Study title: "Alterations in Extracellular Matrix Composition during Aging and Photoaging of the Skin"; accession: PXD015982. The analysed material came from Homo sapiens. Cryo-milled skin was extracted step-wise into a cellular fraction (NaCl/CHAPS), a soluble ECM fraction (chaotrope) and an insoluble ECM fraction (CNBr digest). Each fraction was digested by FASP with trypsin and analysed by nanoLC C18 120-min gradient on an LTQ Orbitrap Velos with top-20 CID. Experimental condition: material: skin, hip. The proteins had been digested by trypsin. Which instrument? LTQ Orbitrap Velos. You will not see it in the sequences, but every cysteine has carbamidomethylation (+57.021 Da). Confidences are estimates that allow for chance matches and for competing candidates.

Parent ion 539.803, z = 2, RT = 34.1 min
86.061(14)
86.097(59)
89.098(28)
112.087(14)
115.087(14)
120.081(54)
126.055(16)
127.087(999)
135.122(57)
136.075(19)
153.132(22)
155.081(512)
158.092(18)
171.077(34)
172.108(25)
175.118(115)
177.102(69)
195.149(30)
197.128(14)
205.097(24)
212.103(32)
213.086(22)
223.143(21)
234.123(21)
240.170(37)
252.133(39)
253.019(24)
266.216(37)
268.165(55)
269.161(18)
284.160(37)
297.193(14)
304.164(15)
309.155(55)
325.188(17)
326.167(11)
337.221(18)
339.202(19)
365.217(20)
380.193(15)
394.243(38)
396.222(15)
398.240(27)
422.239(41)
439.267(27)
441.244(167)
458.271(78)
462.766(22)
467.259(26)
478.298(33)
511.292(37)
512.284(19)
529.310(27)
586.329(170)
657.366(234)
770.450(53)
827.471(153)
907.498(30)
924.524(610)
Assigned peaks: y1 +R 175.118; y4 +P(ox)GL 458.271; y5 +A 529.310; y6 +G 586.329; y7 +A 657.366; y8 +L 770.450; y9 +G 827.471; y10 +P 924.524; y10²⁺ 462.766; y11²⁺ +P 511.292; b2 +GP 155.081; b3 +P 252.133; b4 +G 309.155; b5 +L 422.239; y1-NH3 158.092; y4-NH3 441.244; y5-NH3 512.284; y10-NH3 907.498; b3-H2O 234.123; a2 127.087; a5 394.243; int. P(ox)G 171.077; int. PGL 268.165; int. P(ox)GL 284.160; int. PGLA 339.202; int. PPGL 365.217; int. PGLAG 396.222; int. PGLAGA 467.259; imm(L/I) 86.097; imm(R-NH3) 112.087
Proposed peptide: GPPGLAGAP(ox)GLR
ID confidence: 0.70
Observed mass: 1077.591 Da